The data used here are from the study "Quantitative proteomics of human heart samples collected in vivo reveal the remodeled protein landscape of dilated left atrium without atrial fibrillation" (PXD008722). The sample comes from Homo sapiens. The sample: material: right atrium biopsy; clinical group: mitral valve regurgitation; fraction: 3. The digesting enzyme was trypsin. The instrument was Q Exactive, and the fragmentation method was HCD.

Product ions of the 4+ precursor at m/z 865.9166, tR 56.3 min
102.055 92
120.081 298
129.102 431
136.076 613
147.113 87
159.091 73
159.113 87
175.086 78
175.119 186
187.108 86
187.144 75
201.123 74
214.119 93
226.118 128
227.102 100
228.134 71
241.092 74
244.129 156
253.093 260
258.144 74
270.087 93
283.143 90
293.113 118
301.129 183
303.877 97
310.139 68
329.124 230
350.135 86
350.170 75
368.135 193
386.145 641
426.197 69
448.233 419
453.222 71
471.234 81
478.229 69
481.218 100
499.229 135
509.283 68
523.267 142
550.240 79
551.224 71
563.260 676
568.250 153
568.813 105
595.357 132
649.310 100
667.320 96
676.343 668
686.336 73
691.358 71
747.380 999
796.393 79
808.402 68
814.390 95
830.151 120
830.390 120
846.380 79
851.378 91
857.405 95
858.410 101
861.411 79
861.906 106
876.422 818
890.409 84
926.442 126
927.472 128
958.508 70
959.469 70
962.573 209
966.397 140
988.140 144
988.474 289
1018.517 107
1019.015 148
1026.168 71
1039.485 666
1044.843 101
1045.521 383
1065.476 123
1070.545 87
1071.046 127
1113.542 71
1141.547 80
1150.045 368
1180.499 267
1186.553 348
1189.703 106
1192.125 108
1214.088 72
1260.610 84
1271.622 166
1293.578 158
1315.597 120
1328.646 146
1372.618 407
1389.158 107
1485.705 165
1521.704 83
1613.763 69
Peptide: [+27.9949]-NWGLSVYADKPETTKEQLGEFYEALDC[+57.0215]LR
How sure: 80%
Other contenders: something else, probability 20%
Observed mass: 3459.637 Da
Identified fragments:
102.055,Imm-E
120.081,Imm-F
136.076,Imm-Y
159.091,Imm-W
159.113,int(SV-28)
175.119,y1
187.108,int(SV)
201.123,int(LS)
227.102,int(PE)
244.129,int(DK)
258.144,int(KE)
293.113,int(YE)
301.129,a2
329.124,b2
350.135,int(YAD)
350.170,int(SVY)
368.135,b3-18
386.145,b3
448.233,y3
471.234,a4
478.229,int(YADK)
481.218,b4-18
499.229,b4
563.260,y4
568.250,b5-18
667.320,b6-18
676.343,y5
686.336,int(PETTKE)
747.380,y6
858.410,y7-18
861.411,precursor-18^4
876.422,y7
988.140,y25^3
988.474,b17^2
1039.485,y8
1044.843,y27^3
1150.045,y19^2
1186.553,y9
1214.088,y20^2
1315.597,y10
1372.618,y11
1485.705,y12
1613.763,y13